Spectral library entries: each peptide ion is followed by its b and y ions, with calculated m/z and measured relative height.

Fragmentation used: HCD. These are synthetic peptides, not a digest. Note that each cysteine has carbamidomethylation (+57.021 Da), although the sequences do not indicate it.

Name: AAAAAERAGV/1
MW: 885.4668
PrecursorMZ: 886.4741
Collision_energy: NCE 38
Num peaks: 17
118.086 2 y1
143.081 33 b2
175.108 3 y2
214.119 100 b3
246.145 6 y3
285.156 96 b4
356.193 41 b5
402.246 45 y4
485.235 15 b6
531.289 5 y5
602.326 6 y6
641.337 43 b7
673.363 6 y7
712.374 5 b8
744.400 5 y8
769.395 6 b9
815.437 2 y9

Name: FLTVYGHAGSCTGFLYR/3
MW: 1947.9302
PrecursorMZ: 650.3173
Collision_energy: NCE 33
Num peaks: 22
175.119 15 y1
261.160 38 b2
338.182 8 y2
362.207 13 b3
451.266 11 y3
566.266 2 y10++
598.335 10 y4
634.796 55 y11++
655.356 25 y5
663.306 30 y12++
744.838 53 y13++
756.404 18 y6
794.372 16 y14++
844.896 46 y15++
901.438 7 y16++
916.435 18 y7
1003.467 16 y8
1060.488 100 y9
1131.525 98 y10
1268.584 8 y11
1325.606 19 y12
1488.669 9 y13

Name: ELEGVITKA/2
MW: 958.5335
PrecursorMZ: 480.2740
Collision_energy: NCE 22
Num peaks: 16
218.150 17 y2
243.134 17 b2
319.198 40 y3
359.211 10 y7++
372.177 4 b3
415.753 3 y8++
429.198 2 b4
432.282 100 y4
435.750 3 b8++
528.266 4 b5
531.350 10 y5
588.372 56 y6
641.350 2 b6
717.414 53 y7
742.398 3 b7
830.498 1 y8

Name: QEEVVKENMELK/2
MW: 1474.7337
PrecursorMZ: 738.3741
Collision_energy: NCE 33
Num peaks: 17
147.113 77 y1
258.108 46 b2
260.197 81 y2
387.151 54 b3
389.239 9 y3
486.219 26 b4
495.768 14 y8++
520.280 12 y4
609.824 25 y10++
634.323 27 y5
674.345 13 y11++
763.365 58 y6
891.460 100 y7
990.529 96 y8
1089.597 41 y9
1216.551 8 b10
1218.640 42 y10

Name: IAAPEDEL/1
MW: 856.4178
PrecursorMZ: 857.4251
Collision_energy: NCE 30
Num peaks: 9
185.128 8 b2
256.166 5 b3
376.171 5 y3
482.261 2 b5
505.214 2 y4
597.288 2 b6
602.267 100 y5
673.304 22 y6
726.330 4 b7

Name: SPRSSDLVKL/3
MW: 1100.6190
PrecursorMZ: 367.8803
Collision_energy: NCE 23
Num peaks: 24
132.102 17 y1
171.100 3 b3++
180.136 1 y3++
185.092 3 b2
214.616 5 b4++
236.678 16 y4++
258.132 9 b5++
260.197 47 y2
294.192 3 y5++
315.646 48 b6++
341.193 5 b3
359.265 71 y3
372.188 5 b7++
428.225 9 b4
459.274 26 y8++
472.349 33 y4
485.769 5 b9++
507.801 100 y9++
515.257 14 b5
587.376 19 y5
630.284 86 b6
674.408 1 y6
743.368 21 b7
842.437 16 b8

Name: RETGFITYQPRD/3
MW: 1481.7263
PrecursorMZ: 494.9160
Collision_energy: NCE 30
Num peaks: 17
134.045 4 y1
194.103 2 y3++
290.146 3 y2
339.664 3 y5++
387.199 57 y3
390.188 2 y6++
403.214 17 b7++
444.220 21 b4
515.257 37 y4
591.289 100 b5
597.301 1 b10++
678.321 52 y5
704.373 37 b6
779.368 63 y6
805.420 17 b7
892.452 4 y7
968.484 4 b8